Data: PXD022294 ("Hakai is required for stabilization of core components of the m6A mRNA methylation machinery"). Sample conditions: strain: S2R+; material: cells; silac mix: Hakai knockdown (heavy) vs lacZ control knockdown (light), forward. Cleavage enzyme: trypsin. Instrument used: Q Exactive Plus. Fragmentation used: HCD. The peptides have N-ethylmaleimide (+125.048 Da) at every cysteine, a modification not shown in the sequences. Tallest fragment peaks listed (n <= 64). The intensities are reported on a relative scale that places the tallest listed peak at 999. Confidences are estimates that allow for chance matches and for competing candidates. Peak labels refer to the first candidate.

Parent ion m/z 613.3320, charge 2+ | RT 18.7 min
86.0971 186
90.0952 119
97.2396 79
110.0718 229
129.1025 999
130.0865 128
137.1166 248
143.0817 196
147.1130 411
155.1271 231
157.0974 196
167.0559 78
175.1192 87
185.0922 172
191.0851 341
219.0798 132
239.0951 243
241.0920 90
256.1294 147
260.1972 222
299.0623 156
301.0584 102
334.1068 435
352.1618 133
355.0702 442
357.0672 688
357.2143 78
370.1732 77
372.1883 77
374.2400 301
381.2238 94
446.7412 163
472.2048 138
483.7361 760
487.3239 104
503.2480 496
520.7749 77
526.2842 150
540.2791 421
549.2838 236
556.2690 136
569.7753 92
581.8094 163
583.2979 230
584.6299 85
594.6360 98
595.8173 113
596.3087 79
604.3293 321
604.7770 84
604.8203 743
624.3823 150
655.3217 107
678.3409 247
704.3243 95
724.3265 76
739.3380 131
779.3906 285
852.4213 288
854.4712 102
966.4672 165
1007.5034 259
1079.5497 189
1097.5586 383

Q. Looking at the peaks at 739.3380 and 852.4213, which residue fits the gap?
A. Gap 113.0833: leucine or isoleucine (L/I), residue mass 113.0841.

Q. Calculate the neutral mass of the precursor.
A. Take the m/z, subtract 1.00728, multiply what remains by 2, and you get 1224.649 Da.

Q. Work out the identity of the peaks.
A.
- 147.1130: y1
- 260.1972: y2
- 374.2400: y3
- 487.3239: y4
- 624.3823: y5
- 854.4712: y7
- 520.7749: y9(2+)
- 1097.5586: y10
- 549.2838: y10(2+)
- 372.1883: b4
- 739.3380: b7
- 370.1732: b7(2+)
- 852.4213: b8
- 966.4672: b9
- 483.7361: b9(2+)
- 1079.5497: b10
- 540.2791: b10(2+)
- 129.1025: y1-18
- 130.0865: y1-17
- 357.2143: y3-17
- 604.3293: p-18(2+)
- 604.8203: p-17(2+)
- 86.0971: immonium L/I
- 110.0718: immonium H

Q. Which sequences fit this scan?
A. {"KGGETEHINLK": "near certain"}

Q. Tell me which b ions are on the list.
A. b4, b7, b8, b9 and b10.

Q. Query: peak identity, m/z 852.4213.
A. At m/z 852.4213 the ion is b8, which denotes the first 8 residues (KGGETEHI), charge 1+.

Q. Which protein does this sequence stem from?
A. Small ubiquitin-related modifier (Sumo, O97102), residues 6 to 16.

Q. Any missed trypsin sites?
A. The peptide has 1, after K1.